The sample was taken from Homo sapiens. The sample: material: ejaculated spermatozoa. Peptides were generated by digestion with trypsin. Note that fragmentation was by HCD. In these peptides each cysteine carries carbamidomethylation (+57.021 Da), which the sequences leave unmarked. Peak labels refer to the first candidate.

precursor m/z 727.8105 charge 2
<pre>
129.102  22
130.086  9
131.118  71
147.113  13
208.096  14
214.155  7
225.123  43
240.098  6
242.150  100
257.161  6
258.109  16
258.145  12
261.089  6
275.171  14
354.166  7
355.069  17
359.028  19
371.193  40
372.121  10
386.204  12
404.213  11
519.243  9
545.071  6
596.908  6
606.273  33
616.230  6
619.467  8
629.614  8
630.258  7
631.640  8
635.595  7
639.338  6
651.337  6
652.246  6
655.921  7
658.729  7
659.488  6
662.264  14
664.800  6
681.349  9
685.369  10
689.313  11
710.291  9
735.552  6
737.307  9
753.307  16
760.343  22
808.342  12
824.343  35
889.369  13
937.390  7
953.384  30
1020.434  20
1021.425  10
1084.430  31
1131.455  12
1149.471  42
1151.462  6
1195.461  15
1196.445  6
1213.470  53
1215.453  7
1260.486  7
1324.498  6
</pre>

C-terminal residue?
Lysine (K)

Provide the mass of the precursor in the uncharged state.
Mass (neutral) 1453.606 Da, computed as (m/z − 1.00728) × 2.

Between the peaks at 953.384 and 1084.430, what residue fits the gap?
Peak-to-peak difference 131.046; matches methionine (M), residue mass 131.040.

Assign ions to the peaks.
147.113 (y1); 275.171 (y2); 404.213 (y3); 519.243 (y4); 606.273 (y5); 753.307 (y6); 824.343 (y7); 953.384 (y8); 1084.430 (y9); 1213.470 (y10); 242.150 (b2); 371.193 (b3); 129.102 (y1-H2O); 130.086 (y1-NH3); 257.161 (y2-H2O); 258.145 (y2-NH3); 386.204 (y3-H2O); 689.313 (y6-CH4SO); 760.343 (y7-CH4SO); 1020.434 (y9-CH4SO); 1149.471 (y10-CH4SO); 1195.461 (y10-H2O); 1196.445 (y10-NH3); 1324.498 (y11-NH3); 662.264 (y11-H2O^2+); 225.123 (b2-NH3); 354.166 (b3-NH3); 214.155 (a2); 240.098 (int(QE-H2O)); 258.109 (int(QE)); 261.089 (int(EM))

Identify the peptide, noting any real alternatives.
- LQEMEAM[Oxidation]SDEQK (confidence 0.99)

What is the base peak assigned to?
The signal at m/z 242.150 corresponds to b2, namely the first 2 residues (LQ), charge 1+.

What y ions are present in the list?
y1, y2, y3, y4, y5, y6, y7, y8, y9 and y10.